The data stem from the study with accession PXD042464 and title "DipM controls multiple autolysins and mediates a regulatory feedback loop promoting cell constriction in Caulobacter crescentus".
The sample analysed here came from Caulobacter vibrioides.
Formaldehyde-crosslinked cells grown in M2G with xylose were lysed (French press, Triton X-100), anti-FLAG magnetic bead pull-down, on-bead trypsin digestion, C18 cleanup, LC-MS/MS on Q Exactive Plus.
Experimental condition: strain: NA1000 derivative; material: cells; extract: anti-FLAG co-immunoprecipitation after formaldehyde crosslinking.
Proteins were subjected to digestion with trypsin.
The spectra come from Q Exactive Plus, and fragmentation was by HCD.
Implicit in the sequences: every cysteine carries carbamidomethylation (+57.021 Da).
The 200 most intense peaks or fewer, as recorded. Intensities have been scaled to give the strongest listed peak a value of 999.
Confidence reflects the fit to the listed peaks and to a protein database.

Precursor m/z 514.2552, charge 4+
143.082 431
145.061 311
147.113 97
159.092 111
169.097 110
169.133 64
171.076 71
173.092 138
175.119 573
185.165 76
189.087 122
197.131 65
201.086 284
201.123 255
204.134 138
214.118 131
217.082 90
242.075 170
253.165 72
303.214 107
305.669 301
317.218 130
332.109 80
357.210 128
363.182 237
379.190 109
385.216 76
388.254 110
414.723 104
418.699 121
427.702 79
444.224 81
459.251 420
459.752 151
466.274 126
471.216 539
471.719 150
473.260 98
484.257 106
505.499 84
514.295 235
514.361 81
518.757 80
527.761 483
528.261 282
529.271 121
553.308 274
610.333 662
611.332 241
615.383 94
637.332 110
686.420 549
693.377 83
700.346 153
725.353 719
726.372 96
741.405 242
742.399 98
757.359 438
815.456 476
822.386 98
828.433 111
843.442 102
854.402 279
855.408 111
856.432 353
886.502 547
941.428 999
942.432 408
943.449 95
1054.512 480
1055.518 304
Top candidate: GSDLRPAM[Oxidation]GVLSEDGSYKR - very strong, 99%
Modifications: oxidation on M8 | Formula: C85H140N26O31S | Monoisotopic mass: 2052.9899 Da | Share of listed intensity explained: 56% | Backbone bonds with an ion: 11 of 18 | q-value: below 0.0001 | Taxon: Caulobacter vibrioides | Precursor neutral mass: 2052.992 Da | Residues whose order the peaks leave open: G1-S2, D3-R5, P6-V10
Peak annotations:
145.061	b2
169.097	internal-PA
175.119	y1
189.087	internal-SE-CO
201.123	internal-LS
217.082	internal-SE
242.075	b3-H2O
303.214	y2
305.669	y5++
332.109	internal-SED
357.210	internal-GVLS
363.182	y6++
385.216	internal-DLR
418.699	y7-H2O++
427.702	y7++
466.274	y3
471.216	y8++
471.719	y8++ M+1
518.757	y9-H2O++
527.761	y9++
528.261	y9++ M+1
529.271	b5
553.308	y4
610.333	y5
611.332	y5 M+1
725.353	y6
854.402	y7
855.408	y7 M+1
941.428	y8
942.432	y8 M+1
1054.512	y9
1055.518	y9 M+1